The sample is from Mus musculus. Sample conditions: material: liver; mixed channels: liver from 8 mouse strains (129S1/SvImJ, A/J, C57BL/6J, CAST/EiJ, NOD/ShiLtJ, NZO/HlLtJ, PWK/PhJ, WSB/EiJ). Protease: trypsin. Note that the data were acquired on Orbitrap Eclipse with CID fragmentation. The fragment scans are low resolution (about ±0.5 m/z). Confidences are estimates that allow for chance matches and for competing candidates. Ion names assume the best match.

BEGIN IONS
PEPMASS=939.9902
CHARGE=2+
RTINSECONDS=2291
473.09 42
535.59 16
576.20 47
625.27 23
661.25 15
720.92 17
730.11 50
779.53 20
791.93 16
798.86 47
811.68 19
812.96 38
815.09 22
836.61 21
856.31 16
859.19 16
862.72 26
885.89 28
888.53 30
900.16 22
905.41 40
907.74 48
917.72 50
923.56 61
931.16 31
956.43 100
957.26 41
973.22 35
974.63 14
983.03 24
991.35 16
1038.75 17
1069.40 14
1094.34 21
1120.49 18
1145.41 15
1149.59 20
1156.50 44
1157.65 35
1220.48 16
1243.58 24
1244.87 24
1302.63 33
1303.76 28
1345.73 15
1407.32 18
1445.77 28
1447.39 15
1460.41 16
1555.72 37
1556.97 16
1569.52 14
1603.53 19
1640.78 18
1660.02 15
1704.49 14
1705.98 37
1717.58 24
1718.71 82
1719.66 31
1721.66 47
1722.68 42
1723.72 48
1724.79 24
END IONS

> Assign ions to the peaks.
y4 = 473.09, y7 +AGE = 730.11, y8 +E = 859.19, y9 +P = 956.43, y10 +I = 1069.40, y11 +S = 1156.50, y12 +S = 1243.58, b6 = 923.56, b8 +PE = 1149.59, b9 +A = 1220.48, b6-H2O = 905.41, y14 or b12-H2O = 1445.77, prec-H2O++ = 931.16, y9 isotope = 957.26, y11 isotope = 1157.65

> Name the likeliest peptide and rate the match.
[TMTpro]-ETTSSIPEAGEGQIR (prob. 99%)